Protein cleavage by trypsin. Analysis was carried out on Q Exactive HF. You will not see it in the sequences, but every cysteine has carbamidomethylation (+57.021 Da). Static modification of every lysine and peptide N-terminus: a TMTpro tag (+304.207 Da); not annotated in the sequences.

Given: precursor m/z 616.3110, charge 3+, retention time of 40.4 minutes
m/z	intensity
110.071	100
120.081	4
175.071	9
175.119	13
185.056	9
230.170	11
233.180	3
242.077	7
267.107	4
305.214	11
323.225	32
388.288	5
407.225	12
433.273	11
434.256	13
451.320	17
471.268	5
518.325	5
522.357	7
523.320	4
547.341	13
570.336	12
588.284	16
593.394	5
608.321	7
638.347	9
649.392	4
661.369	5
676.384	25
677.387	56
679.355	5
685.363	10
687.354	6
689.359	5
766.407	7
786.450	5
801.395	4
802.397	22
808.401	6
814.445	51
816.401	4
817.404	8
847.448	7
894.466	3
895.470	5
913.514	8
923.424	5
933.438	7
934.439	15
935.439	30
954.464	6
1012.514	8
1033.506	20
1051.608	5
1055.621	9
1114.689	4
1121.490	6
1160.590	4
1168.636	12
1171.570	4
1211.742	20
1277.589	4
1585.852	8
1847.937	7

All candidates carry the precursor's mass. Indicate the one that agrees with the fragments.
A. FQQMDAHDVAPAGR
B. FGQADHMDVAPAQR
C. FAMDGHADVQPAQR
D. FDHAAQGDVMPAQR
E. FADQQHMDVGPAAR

FADQQHMDVGPAAR, choice E.

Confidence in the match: 99%
What each peak is:
110.071  Imm-H
120.081  Imm-F
175.119  y1
305.214  intact tag
471.268  y5
523.320  b2
570.336  y6
638.347  b3
685.363  y7
766.407  b4
801.395  b12^2+
816.401  y8
894.466  b5
1277.589  b8